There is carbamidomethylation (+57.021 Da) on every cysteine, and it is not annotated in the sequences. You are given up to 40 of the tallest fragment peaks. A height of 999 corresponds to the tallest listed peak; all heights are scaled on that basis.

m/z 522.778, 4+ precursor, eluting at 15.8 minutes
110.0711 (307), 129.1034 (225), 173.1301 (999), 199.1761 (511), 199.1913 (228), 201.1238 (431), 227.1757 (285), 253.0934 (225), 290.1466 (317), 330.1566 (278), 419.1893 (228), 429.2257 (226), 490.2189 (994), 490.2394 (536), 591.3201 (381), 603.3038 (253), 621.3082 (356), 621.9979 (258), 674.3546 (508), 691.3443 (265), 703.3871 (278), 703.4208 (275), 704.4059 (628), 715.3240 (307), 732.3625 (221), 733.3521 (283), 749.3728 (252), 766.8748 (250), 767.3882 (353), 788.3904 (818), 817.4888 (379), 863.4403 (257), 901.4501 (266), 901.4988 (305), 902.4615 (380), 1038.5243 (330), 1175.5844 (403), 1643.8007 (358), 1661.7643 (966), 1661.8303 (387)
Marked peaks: 290.1466 y2 +RD, 419.1893 y3 +E, 490.2189 y4 +A, 603.3038 y5 +I, 674.3546 y6 +A, 788.3904 y7 +N, 1038.5243 y9 +HL, 1175.5844 y10 +H, 766.8748 y13++ +EID, 1661.7643 y14 +E, 621.3082 y16+++ +TV, 227.1757 b2 +LL, 1643.8007 y14-H2O, 173.1301 TV-CO internal, 201.1238 TV internal, 253.0934 DH internal, 110.0711 H immonium
Match: LLTVEEIDHHLNAIAERD
Certainty: 99%
Other possibilities: nothing close
Elemental formula: C90H146N26O31 | Species: Strongyloides stercoralis | Observed mass: 2087.083 Da | Residues the ladder does not order: T3-V4, E6-D8, H10-L11, R17-D18

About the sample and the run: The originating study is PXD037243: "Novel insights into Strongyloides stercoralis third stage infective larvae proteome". The sample is from Strongyloides stercoralis. Conditions of this sample: material: infective third-stage larvae (iL3); time: 3 days agar plate culture; extract: RapiGest SF in TEAB lysate, tryptic digest. Proteins were digested with trypsin. Instrument used: TripleTOF 5600.